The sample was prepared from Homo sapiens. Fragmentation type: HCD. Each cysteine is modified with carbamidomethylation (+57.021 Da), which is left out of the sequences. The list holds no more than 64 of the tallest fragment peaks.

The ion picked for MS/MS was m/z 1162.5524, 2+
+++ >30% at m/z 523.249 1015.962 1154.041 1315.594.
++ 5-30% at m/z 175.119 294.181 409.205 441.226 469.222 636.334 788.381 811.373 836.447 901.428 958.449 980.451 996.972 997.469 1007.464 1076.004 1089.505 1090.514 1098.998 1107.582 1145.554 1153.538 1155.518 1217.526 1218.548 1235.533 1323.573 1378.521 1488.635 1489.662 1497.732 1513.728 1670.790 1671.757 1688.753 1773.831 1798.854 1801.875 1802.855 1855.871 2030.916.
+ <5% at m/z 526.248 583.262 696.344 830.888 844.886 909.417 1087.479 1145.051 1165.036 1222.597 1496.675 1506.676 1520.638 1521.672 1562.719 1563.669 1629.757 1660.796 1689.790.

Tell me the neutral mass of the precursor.
2323.090 Da, calculated as (m/z − 1.00728) × 2.

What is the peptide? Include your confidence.
MSLHGGIDQYDRDSIINDFK (99%)

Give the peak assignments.
294.18 y2+ +FK, 409.21 y3+ +D, 523.25 y4+ +N, 636.33 y5+ +I, 836.45 y7+ +SI, 1107.58 y9+ +RD, 1222.60 y10+ +D, 1513.73 y12+ +QY, 1798.85 y15+ +GID, 1855.87 y16+ +G, 996.97 y17++ +H, 469.22 b4+, 526.25 b5+ +G, 583.26 b6+ +G, 696.34 b7+ +I, 811.37 b8+ +D, 1217.53 b11+ +QYD, 1488.64 b13+ +RD, 1688.75 b15+ +SI, 844.89 b15++, 901.43 b16++ +I, 958.45 b17++ +N, 2030.92 b18+ +D, 1015.96 b18++, 1089.51 b19++ +F, 1496.68 y12-NH3+, 1671.76 b15-NH3+, 1007.46 b18-NH3++, 441.23 a4+, 1153.54 parent-H2O++, 1154.04 parent-NH3++, 997.47 y17++ 13C

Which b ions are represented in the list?
b4, b5, b6, b7, b8, b11, b13, b15, b16, b17, b18 and b19.

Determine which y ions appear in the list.
y2, y3, y4, y5, y7, y9, y10, y12, y15, y16 and y17.